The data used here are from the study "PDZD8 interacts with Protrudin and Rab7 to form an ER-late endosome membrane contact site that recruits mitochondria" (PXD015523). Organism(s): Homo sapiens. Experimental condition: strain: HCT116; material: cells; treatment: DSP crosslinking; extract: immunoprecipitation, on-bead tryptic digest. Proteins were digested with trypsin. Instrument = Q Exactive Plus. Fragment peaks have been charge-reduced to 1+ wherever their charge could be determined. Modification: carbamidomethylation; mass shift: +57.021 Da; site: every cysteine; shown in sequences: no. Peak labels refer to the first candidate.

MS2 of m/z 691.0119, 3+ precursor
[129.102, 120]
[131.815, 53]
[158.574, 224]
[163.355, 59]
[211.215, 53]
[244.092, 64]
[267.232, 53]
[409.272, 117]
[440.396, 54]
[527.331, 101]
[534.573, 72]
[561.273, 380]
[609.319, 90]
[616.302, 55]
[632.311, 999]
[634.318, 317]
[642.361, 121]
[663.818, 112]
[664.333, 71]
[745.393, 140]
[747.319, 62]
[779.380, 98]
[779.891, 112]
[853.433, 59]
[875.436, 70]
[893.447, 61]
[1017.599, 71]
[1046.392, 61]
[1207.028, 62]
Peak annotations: internal NE 244.09, b4 527.33, y5 561.27, y6 632.31, b5 642.36, b11²⁺ 663.82, y7 745.39
Possible peptides: {"KVWLDPNETNEIANANSR": "good, 90%"}
Elemental formula: C88H139N27O31 | Calculated mass: 2070.0130 Da | Share of listed intensity explained: 49% | From protein: Large ribosomal subunit protein eL19 (RPL19, P84098) | Taxon: Homo sapiens | Precursor neutral mass: 2070.014 Da | Order not shown by the fragments: K1-L4, P6-E11, N14-R18